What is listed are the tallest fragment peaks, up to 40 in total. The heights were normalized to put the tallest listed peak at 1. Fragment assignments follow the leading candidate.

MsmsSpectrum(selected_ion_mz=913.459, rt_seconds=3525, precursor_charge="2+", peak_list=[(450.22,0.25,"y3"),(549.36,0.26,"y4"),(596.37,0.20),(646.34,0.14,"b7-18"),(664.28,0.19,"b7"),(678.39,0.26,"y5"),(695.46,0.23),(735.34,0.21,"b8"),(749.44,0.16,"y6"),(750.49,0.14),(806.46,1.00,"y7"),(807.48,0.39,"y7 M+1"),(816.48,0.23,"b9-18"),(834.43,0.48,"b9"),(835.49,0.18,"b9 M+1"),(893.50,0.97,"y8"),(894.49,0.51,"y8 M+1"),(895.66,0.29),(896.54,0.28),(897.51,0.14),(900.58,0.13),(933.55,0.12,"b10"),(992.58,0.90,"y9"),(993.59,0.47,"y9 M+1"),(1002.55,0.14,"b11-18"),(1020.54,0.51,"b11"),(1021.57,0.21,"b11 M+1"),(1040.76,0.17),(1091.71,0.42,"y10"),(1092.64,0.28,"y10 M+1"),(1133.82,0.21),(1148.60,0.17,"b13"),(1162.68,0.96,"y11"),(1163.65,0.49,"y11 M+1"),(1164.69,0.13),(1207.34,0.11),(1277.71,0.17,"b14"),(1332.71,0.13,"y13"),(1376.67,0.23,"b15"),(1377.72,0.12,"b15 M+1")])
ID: GYDSAGIAVVSGAEVFQR
Reliability: 99%
Share of listed intensity explained: 84%
Cleavages seen: 10 of 17
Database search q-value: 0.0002
Neutral mass: 1824.903 Da

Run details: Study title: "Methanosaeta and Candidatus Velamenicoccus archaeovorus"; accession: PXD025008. The digestion used trypsin. Which instrument and fragmentation? LTQ Orbitrap Velos and CID. The fragment scans are low resolution (about ±0.5 m/z).